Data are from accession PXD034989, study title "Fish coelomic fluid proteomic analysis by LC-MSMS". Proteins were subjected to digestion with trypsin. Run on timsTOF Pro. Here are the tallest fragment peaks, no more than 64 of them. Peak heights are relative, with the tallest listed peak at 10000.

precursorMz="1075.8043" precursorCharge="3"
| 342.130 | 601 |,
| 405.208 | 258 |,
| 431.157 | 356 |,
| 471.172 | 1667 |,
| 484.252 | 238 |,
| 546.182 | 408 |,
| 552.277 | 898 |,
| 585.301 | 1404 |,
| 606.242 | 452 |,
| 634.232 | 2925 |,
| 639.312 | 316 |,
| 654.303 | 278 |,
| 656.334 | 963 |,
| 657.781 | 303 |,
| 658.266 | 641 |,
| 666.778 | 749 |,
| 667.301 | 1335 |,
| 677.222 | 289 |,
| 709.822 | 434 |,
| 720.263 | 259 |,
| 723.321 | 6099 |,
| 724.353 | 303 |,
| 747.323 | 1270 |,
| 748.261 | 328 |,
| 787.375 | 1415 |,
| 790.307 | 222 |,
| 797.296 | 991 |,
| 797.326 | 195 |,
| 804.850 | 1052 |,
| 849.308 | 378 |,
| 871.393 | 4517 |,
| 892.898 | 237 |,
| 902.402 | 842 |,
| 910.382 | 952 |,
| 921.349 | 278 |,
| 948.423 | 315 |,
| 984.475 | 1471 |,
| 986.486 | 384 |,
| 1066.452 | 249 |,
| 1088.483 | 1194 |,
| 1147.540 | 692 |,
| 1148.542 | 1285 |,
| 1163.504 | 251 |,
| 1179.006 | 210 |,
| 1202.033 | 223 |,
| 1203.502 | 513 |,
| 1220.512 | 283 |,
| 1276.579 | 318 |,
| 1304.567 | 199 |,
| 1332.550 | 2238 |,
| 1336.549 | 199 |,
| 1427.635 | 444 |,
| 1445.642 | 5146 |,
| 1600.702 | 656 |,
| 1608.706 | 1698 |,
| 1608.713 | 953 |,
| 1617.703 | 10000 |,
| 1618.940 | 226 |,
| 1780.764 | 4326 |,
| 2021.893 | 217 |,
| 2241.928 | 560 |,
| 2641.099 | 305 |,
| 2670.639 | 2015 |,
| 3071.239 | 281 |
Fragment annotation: [(342.13, "int. PDE"), (405.21, "y3"), (431.16, "int. WDE"), (471.17, "int. PDEE"), (484.25, "b5"), (546.18, "int. DWDE"), (552.28, "y4"), (585.30, "b6"), (634.23, "int. PDEEY"), (639.31, "b7-NH3"), (656.33, "b7"), (667.30, "y5"), (747.32, "int. PDEEYI"), (787.38, "b8"), (871.39, "y7"), (902.40, "b9"), (984.48, "y8"), (1088.48, "b10"), (1147.54, "y9"), (1203.50, "b11"), (1276.58, "y10"), (1332.55, "b12"), (1427.64, "b13-H2O"), (1445.64, "b13"), (1608.71, "b14"), (1617.70, "y13"), (1780.76, "y14"), (2241.93, "b19"), (2641.10, "y21")]
Match: VQGQATAMDWDEIYPDEEYIFGDFTER, 99%
Calculated monoisotopic mass: 3224.3921 Da
Share of listed intensity explained: 68%
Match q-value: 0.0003